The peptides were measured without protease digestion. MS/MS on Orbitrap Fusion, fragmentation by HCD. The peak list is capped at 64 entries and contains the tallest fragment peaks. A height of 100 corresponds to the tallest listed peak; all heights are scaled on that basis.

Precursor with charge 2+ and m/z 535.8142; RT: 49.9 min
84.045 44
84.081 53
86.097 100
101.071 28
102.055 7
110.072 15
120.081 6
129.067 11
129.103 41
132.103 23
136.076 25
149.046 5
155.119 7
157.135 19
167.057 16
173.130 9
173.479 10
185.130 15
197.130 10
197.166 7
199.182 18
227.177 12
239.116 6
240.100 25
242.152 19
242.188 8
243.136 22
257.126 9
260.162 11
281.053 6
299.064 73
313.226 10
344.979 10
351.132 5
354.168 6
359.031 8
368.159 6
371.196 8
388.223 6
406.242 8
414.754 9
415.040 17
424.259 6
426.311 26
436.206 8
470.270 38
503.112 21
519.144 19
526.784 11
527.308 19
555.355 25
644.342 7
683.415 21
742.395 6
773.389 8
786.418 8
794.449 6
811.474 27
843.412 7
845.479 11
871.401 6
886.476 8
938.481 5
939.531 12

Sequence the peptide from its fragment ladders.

With m/z 535.8142 and charge 2+, the precursor has a neutral mass of 1069.614 Da.

y ladder, read from the C-terminal end, beginning with water plus a proton (19.018):
y1 132.103: +113.085 = L/I
y2 260.162: +128.059 = Q
y3 388.223: +128.061 = Q
Whole peptide (MH+) minus the last y ion: 682.40 = a gap of unknown composition

Starting from a proton (1.007), the b series reads from the N-terminus:
b2 242.188: +241.181 = a gap (could be K + L/I, in either order)
b3 313.226: +71.038 = A
b4 426.311: +113.085 = L/I
b5 555.355: +129.044 = E
b6 683.415: +128.060 = Q
b7 811.474: +128.059 = Q
b8 939.531: +128.057 = Q
From the last b ion to the whole peptide (MH+ - H2O): 113.08 = L/I

The steps fix [241.181]ALEQQQL, where a mass stands for residues that they leave open. Read L as L or I.

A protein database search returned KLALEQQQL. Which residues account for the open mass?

241.181 = KL (calculated 241.179)
The peptide's calculated mass is 1069.613 Da.

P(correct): 99%
Assignments:
86.10: immonium L/I
84.08: immonium K-NH3
84.05: immonium E-H2O
470.27: b8++
101.07: immonium Q
811.47: b7
426.31: b4
555.36: b5
132.10: y1
243.14: y2-NH3
683.42: b6
242.15: y2-H2O
527.31: parent-NH3++
939.53: b8
260.16: y2
313.23: b3
242.19: b2
371.20: y3-NH3
406.24: b7++
102.06: immonium E
388.22: y3
794.45: b7-NH3